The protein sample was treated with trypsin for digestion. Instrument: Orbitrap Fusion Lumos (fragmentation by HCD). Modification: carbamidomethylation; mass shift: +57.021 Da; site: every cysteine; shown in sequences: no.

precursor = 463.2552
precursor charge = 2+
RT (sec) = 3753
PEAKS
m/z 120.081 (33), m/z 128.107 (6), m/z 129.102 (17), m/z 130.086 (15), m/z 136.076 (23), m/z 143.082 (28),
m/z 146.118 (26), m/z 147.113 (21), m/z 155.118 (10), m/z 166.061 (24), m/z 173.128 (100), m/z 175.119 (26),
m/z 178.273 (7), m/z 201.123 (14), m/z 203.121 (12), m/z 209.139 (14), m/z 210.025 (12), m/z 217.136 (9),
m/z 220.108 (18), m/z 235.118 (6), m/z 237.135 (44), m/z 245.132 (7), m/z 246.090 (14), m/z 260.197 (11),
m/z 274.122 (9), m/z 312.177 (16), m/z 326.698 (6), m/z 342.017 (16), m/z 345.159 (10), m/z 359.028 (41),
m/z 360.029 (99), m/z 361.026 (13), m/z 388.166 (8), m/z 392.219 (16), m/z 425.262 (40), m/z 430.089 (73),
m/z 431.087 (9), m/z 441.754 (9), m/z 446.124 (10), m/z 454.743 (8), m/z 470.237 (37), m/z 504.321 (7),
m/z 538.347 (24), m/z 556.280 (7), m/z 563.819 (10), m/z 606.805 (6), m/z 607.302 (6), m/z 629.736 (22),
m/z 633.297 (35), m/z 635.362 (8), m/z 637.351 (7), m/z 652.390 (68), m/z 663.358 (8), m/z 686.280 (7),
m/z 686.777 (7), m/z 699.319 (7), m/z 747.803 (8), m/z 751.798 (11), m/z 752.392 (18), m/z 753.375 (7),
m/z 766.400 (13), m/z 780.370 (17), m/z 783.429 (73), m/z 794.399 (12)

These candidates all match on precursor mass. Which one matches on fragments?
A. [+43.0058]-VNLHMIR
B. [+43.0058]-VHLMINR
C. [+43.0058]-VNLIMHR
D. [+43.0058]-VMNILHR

(D)
Count the b and y ions that match: 4 for A, 5 for B, 5 for C and 11 for D.

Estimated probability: 85%
Fragment ions: 175.12 (y(1)) | 312.18 (y(2)) | 425.26 (y(3)) | 538.35 (y(4)) | 652.39 (y(5)) | 326.70 (y(5)²⁺) | 783.43 (y(6)) | 392.22 (y(6)²⁺) | 143.08 (b(1)) | 274.12 (b(2)) | 388.17 (b(3)) | 635.36 (y(5)-NH3) | 766.40 (y(6)-NH3) | 454.74 (precursor-NH3²⁺)